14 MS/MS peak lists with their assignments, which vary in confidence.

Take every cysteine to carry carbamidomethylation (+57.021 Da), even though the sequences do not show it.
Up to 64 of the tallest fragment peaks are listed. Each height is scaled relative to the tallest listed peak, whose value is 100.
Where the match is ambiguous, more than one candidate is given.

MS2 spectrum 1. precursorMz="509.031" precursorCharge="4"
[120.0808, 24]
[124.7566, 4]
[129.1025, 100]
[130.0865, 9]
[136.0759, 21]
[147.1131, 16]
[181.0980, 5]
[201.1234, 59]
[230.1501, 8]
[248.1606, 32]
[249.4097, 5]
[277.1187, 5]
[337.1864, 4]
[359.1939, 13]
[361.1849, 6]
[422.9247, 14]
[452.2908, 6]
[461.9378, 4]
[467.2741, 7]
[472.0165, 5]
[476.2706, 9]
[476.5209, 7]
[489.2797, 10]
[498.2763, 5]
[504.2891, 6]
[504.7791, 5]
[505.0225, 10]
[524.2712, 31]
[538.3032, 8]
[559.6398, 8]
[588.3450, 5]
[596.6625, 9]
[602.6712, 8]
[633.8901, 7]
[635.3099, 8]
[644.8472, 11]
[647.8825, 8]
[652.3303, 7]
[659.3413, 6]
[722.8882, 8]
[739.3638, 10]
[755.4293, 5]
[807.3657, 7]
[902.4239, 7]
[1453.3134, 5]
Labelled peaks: 147.11 is y1, 248.16 is y2, 524.27 is y4, 652.33 is y5, 739.36 is y6, 902.42 is y7, 559.64 is y13^3, 647.88 is b10^2, 755.43 is b12^2, 129.10 is y1-18, 130.09 is y1-17, 230.15 is y2-18, 359.19 is y3-18, 635.31 is y5-17, 361.18 is y6-18^2, 201.12 is a2, 504.78 is parent-17^4, 277.12 is int FE, 120.08 is Imm-F, 136.08 is Imm-Y
Best match: DIKKNLKKYYSQFETK (strong)
Elemental formula: C94H149N23O27 | Calculated mass: 2032.0993 Da | Matched intensity: 69% | Residues whose order the peaks leave open: D1-K3, K4-Y9, F13-E14

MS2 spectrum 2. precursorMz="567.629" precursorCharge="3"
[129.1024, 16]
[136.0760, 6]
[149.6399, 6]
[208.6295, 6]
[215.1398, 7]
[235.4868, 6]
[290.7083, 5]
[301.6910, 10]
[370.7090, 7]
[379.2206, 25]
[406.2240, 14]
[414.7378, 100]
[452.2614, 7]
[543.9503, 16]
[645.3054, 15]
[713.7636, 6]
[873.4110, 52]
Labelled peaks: 301.69 is y5^2, 414.74 is y7^2, 645.31 is b5, 873.41 is b7, 406.22 is y7-17^2
Best match: DRMLELDPERRISA (weak)

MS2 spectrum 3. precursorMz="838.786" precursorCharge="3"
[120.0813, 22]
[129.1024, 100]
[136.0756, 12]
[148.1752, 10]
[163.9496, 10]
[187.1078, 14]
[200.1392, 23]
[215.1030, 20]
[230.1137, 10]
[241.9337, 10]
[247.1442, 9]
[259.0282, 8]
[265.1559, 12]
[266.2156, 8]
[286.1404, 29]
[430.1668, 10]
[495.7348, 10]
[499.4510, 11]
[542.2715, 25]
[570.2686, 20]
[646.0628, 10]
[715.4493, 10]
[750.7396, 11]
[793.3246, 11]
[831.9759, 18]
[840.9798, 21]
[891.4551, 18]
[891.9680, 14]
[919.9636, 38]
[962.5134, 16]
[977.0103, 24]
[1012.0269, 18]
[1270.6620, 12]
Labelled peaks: 265.16 is y2, 215.10 is b2, 286.14 is b3, 570.27 is b5, 891.46 is b17^2, 919.96 is b18^2, 1012.03 is b20^2, 247.14 is y2-18, 187.11 is a2, 542.27 is a5, 230.11 is int ASA, 120.08 is Imm-F, 136.08 is Imm-Y
Best match: DVAFHPLRPYIASAGADGLAKVFV (strong)
Elemental formula: C118H180N30O31 | Calculated mass: 2513.3431 Da | Matched intensity: 42% | Residues whose order the peaks leave open: D1-V2, F4-H5, P6-D17, L19-A20, K21-V22, F23-V24

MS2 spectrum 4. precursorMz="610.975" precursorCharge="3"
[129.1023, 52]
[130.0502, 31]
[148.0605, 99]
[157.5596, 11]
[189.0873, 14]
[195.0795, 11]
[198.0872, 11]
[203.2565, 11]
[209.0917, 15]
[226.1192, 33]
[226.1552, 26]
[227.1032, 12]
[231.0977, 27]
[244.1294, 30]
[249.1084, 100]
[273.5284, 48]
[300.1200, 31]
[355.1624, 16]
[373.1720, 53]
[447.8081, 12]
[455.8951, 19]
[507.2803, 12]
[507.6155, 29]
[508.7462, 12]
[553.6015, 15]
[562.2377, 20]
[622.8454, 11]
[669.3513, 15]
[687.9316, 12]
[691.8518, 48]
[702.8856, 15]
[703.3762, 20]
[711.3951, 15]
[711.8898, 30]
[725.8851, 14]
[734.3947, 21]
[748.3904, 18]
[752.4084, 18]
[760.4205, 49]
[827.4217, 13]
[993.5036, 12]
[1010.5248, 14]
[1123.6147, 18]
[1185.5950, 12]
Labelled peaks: 148.06 is y1, 249.11 is y2, 244.13 is b2, 373.17 is b3, 669.35 is b6, 691.85 is b13^2, 748.39 is b14^2, 130.05 is y1-18, 231.10 is y2-18, 226.12 is b2-18, 227.10 is b2-17, 355.16 is b3-18, 189.09 is int ST, 226.16 is int PK
Best match: DKEPKAPDKSATNISTE (strong)
Elemental formula: C76H127N21O31 | Calculated mass: 1829.9007 Da | Matched intensity: 47% | Residues whose order the peaks leave open: D1-K2, P4-A6, P7-N13

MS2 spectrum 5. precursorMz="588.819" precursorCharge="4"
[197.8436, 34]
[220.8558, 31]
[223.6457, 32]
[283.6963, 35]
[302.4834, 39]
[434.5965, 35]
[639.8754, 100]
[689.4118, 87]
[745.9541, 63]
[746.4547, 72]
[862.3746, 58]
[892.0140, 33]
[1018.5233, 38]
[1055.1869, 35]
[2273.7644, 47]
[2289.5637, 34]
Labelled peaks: 639.88 is y12^2, 689.41 is y13^2, 745.95 is y14^2, 862.37 is b7, 746.45 is y14^2 M+1
Best match: DLRTCSELVARHGAALQRSLV (weak)

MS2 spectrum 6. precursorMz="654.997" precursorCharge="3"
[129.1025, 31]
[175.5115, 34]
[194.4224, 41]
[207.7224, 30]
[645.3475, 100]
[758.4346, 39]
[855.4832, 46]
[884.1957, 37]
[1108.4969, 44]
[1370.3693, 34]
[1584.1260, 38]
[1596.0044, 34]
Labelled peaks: 645.35 is y5, 758.43 is y6, 855.48 is y7, 1108.50 is b10
Best match: DFRQGTTTSNPLWNAVR (weak)

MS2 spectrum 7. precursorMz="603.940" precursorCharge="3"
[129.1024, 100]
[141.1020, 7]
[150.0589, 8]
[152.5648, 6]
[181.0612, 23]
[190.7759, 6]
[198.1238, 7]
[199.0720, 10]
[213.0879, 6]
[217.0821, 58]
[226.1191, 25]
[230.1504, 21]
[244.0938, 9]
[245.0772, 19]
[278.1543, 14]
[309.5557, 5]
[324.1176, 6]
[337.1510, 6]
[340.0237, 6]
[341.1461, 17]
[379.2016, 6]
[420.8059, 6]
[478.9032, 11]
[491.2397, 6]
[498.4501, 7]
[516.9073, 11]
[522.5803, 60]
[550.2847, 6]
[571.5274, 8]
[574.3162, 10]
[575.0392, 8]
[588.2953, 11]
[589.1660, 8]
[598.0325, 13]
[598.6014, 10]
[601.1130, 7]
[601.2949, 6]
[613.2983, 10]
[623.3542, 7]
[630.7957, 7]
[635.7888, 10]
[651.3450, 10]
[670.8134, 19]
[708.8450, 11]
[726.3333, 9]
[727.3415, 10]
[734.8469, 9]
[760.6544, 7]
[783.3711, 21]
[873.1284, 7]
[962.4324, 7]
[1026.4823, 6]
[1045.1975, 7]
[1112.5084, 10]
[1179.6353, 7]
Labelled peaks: 150.06 is y1, 278.15 is y2, 379.20 is y3, 1112.51 is y10, 613.30 is y11^2, 670.81 is y12^2, 734.85 is y13^2, 783.37 is y14^2, 522.58 is y14^3, 245.08 is b2, 726.33 is y13-17^2, 324.12 is b3-18, 217.08 is a2, 341.15 is int PQD
Best match: DEPQDLSCTKDAATKM (very strong)
Elemental formula: C72H120N20O30S2 | Calculated mass: 1808.7921 Da | Matched intensity: 37% | Residues whose order the peaks leave open: D1-E2, S7-A13

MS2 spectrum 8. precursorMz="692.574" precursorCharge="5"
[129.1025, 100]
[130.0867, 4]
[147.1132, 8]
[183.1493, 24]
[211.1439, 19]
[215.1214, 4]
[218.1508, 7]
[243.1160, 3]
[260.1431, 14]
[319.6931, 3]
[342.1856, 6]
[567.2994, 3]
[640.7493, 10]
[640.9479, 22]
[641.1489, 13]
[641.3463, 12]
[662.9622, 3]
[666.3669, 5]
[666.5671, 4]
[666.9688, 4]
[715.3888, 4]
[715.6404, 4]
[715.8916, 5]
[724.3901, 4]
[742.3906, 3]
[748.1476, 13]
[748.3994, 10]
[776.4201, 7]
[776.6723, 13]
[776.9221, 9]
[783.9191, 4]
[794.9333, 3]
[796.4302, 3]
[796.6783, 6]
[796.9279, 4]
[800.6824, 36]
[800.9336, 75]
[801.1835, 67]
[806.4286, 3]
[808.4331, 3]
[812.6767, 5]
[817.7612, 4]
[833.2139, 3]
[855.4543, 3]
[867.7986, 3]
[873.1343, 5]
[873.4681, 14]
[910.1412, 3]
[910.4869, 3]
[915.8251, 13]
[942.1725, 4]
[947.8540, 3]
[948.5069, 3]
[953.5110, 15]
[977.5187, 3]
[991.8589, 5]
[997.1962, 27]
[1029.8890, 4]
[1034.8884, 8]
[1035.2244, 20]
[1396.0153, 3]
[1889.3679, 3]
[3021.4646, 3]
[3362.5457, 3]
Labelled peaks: 147.11 is y1, 218.15 is y2, 742.39 is y13^2, 806.43 is y14^2, 977.52 is y17^2, 808.43 is y21^3, 873.13 is y23^3, 915.83 is y24^3, 953.51 is y25^3, 997.20 is y26^3, 1034.89 is y27^3, 640.75 is y28^5, 666.37 is y29^5, 260.14 is b2, 129.10 is y1-18, 130.09 is y1-17, 243.12 is b2-17, 794.93 is b14-18^2, 640.95 is y28^5 M+1, 641.15 is y28^5 M+2, 641.35 is y28^5 M+3, 666.57 is y29^5 M+1, 873.47 is y23^3 M+1, 1035.22 is y27^3 M+1
Best match: MKPLMLQGHERAITQIKYNREGDLLFSAAK (strong)
Elemental formula: C153H252N44O43S2 | Calculated mass: 3457.8326 Da | Matched intensity: 45% | Residues whose order the peaks leave open: G8-H9, E10-I13, T14-I16, Y18-A28

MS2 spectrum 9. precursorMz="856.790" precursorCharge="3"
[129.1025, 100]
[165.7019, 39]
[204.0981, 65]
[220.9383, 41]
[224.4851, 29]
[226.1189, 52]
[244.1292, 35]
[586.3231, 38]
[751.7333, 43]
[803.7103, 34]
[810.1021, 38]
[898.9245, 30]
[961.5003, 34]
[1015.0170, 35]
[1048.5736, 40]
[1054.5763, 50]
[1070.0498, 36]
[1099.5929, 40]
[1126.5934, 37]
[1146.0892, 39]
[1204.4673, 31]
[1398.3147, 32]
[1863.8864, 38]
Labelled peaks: 204.10 is y2, 1048.57 is y18^2, 244.13 is b2, 586.32 is b5, 1070.05 is b18^2, 1126.59 is b19^2, 226.12 is b2-18
Best match: DKQTLQNEQPLQVARCTKIINA (strong)
Elemental formula: C108H186N34O36S | Calculated mass: 2567.3490 Da | Matched intensity: 32% | Residues whose order the peaks leave open: D1-K2, Q3-T4, Q6-K18, N21-A22

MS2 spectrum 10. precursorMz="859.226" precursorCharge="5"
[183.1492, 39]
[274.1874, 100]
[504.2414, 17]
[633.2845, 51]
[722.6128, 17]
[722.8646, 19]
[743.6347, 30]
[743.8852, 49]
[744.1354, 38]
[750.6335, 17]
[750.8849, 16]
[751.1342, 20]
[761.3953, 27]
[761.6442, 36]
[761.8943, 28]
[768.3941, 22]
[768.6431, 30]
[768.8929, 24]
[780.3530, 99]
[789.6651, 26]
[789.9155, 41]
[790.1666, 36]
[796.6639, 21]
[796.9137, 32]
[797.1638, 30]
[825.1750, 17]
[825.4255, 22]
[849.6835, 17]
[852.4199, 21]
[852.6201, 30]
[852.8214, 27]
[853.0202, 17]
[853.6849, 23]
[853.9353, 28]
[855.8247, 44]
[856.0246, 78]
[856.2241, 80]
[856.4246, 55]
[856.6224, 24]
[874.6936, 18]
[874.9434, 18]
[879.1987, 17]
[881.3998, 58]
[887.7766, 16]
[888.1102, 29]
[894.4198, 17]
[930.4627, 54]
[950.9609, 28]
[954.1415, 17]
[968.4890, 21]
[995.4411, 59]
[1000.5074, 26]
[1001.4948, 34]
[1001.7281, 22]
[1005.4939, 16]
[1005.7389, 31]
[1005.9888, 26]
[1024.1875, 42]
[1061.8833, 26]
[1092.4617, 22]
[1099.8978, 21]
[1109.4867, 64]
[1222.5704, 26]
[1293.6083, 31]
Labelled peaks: 274.19 is y2, 504.24 is y4, 633.28 is y5, 780.35 is y6, 881.40 is y7, 995.44 is y8, 1109.49 is y9, 1222.57 is y10, 1293.61 is y11, 894.42 is b15^2, 950.96 is b16^2, 887.78 is b22^3, 930.46 is b23^3, 1000.51 is b25^3, 1024.19 is b26^3, 1061.88 is b27^3, 1099.90 is b28^3, 1092.46 is y9-17, 855.82 is parent-17^5, 856.02 is parent-17^5 M+1, 856.22 is parent-17^5 M+2, 856.42 is parent-17^5 M+3, 888.11 is b22^3 M+1
Best match: DRNAEAPQELRYNETLYQQRGKQPIALNNTFEDDVR (strong)
Elemental formula: C183H287N57O63 | Calculated mass: 4291.1006 Da | Matched intensity: 50% | Residues whose order the peaks leave open: D1-T15, Y17-K22, P24-I25, V35-R36

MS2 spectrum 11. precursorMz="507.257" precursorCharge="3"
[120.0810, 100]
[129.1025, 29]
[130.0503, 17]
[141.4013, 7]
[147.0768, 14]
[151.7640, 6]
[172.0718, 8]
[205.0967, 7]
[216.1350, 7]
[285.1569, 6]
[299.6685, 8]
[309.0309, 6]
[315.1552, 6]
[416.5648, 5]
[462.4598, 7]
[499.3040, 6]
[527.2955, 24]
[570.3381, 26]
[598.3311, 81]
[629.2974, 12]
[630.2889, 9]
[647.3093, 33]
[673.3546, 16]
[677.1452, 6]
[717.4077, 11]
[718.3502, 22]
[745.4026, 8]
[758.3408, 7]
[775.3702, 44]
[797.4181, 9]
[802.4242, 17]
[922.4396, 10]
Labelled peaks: 147.08 is y1, 647.31 is y5, 718.35 is y6, 775.37 is y7, 922.44 is y8, 527.30 is b5, 598.33 is b6, 299.67 is b6^2, 745.40 is b7, 802.42 is b8, 130.05 is y1-17, 629.30 is y5-18, 630.29 is y5-17, 315.16 is y5-18^2, 758.34 is y7-17, 570.34 is a6, 717.41 is a7, 205.10 is int FG, 120.08 is Imm-F
Best match: DRLAAAFGASRQEQ (strong)
Elemental formula: C63H102N22O22 | Calculated mass: 1518.7539 Da | Matched intensity: 79% | Residues whose order the peaks leave open: D1-A5, S10-E13

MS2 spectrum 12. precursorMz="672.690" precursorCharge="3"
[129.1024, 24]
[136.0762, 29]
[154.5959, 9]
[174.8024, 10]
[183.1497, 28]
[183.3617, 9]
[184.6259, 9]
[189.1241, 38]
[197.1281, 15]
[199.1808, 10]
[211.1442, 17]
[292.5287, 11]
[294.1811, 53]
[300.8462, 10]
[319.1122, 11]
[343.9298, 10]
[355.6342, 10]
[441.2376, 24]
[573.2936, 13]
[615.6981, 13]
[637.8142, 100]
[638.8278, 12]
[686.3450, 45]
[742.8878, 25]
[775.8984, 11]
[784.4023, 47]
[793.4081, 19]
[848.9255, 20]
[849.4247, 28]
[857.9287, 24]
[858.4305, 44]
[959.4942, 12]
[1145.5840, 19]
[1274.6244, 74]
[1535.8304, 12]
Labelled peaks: 189.12 is y2, 959.49 is b8, 1145.58 is b10, 573.29 is b10^2, 1274.62 is b11, 637.81 is b11^2, 686.35 is b12^2, 742.89 is b13^2, 793.41 is b14^2, 857.93 is b15^2, 784.40 is b14-18^2, 848.93 is b15-18^2, 849.42 is b15-17^2, 183.15 is int PL-28, 211.14 is int PL, 441.24 is int EPLT, 858.43 is b15^2 M+1
Best match: DRKTLSEESVEPLTEILG (strong)
Elemental formula: C86H146N22O33 | Calculated mass: 2015.0423 Da | Matched intensity: 68% | Residues whose order the peaks leave open: D1-E8, S9-V10, L17-G18

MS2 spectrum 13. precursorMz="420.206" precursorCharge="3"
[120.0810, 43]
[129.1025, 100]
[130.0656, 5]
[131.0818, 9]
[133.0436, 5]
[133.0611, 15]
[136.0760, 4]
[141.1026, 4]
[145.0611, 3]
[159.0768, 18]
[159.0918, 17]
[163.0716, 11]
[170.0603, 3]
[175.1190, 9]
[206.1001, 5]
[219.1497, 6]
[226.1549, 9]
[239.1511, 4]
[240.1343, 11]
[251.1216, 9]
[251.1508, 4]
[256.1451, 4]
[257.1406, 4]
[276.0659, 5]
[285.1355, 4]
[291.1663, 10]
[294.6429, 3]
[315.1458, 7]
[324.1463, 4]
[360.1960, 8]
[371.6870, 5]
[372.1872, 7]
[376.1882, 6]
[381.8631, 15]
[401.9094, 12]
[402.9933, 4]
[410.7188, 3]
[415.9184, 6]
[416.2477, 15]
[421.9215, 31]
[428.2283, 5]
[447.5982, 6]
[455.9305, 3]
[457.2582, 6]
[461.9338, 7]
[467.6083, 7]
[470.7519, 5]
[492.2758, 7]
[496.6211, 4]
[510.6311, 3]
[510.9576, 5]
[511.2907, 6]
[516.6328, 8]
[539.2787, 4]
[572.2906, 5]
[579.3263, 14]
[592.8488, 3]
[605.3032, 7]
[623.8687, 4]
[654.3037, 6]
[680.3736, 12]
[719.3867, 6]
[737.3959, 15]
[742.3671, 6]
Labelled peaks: 163.07 is y2, 291.17 is y3, 605.30 is y5, 742.37 is y6, 371.69 is y6^2, 428.23 is y7^2, 492.28 is y8^2, 572.29 is y9^2, 381.86 is y9^3, 276.07 is b2, 654.30 is b5, 145.06 is y2-18, 294.64 is y5-17^2, 133.04 is Imm-C(cam), 159.09 is Imm-W
Best match: DCKIHWQKSG (strong)
Elemental formula: C54H83N17O16S | Calculated mass: 1257.5924 Da | Matched intensity: 18% | Residues whose order the peaks leave open: W6-Q7, S9-G10

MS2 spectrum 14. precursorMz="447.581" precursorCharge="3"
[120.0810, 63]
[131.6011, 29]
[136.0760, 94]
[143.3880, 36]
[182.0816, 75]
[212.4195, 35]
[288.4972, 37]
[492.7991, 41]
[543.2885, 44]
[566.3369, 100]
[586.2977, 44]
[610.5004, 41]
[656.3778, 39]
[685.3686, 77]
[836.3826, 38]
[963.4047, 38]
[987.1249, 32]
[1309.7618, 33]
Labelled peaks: 182.08 is y1, 586.30 is y4, 685.37 is y5, 543.29 is b5, 656.38 is b6, 120.08 is Imm-F, 136.08 is Imm-Y
Best match: DARLSLVRTFY (strong)
Elemental formula: C61H97N17O17 | Calculated mass: 1339.7248 Da | Matched intensity: 49% | Residues whose order the peaks leave open: D1-S5, R8-F10

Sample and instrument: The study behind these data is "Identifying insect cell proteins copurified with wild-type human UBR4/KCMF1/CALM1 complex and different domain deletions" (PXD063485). The sample was sourced from Trichoplusia ni. Recorded for this sample: strain: High Five cells; material: purified recombinant human UBR4/KCMF1/CALM1 complex with copurified insect proteins; extract: HisTrap affinity and size-exclusion purification. The peptides come from proteins digested with Asp-N. Which instrument and fragmentation? Orbitrap Exploris 480 and HCD.